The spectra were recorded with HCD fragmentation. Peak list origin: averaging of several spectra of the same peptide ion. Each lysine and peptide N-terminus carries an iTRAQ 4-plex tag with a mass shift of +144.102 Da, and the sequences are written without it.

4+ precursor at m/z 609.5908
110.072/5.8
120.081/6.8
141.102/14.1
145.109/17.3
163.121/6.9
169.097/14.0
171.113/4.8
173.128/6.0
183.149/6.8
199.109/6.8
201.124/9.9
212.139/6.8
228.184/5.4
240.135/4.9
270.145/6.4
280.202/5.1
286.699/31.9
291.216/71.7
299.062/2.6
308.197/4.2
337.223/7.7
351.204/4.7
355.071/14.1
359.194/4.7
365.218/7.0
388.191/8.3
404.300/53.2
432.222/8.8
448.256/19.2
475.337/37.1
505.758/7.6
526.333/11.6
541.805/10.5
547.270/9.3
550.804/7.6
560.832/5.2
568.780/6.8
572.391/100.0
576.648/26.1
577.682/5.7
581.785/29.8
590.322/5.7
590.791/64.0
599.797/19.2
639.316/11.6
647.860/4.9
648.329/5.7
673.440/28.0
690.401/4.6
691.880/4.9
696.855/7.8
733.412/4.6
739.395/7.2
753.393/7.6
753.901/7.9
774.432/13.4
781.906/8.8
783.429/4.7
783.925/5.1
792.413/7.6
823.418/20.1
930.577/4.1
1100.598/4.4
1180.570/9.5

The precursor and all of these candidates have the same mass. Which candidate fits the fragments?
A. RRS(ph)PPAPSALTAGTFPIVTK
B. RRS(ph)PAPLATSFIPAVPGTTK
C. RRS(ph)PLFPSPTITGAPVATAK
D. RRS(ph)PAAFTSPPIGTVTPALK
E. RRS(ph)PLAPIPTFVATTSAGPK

D, that is, RRS(ph)PAAFTSPPIGTVTPALK. b and y ions matched to peaks: 1 for A, 3 for B, 1 for C, 15 for D and 1 for E.

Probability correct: 95%
Fragment assignments: y4 (572.391), y1 (291.216), b9-H2O++ (590.791), y2 (404.300), y3 (475.337), y4++ (286.699), y5 (673.440), b14-H2O++ (823.418), b9++ (599.797), intact tag (145.109), int. PA-CO (141.102), int. PA (169.097), b3-H3PO4 (526.333), b10-H2O++ (639.316), int. TV (201.124), b9-H2O (1180.570), b6++ (432.222), b13++ (781.906), b5-NH3++ (388.191), b12++ isotope (753.901), b11++ (696.855), y5++ (337.223), b12++ (753.393), b9-H3PO4++ (550.804), b7++ (505.758), int. PPIG (365.218), Imm-F (120.081), int. TP (199.109), int. TPA (270.145), int. TV-CO (173.128), b10++ (648.329), int. PAA (240.135), b11-H3PO4++ (647.860), int. IG (171.113), int. GTVT (359.194), int. PPI (308.197), y8 (930.577)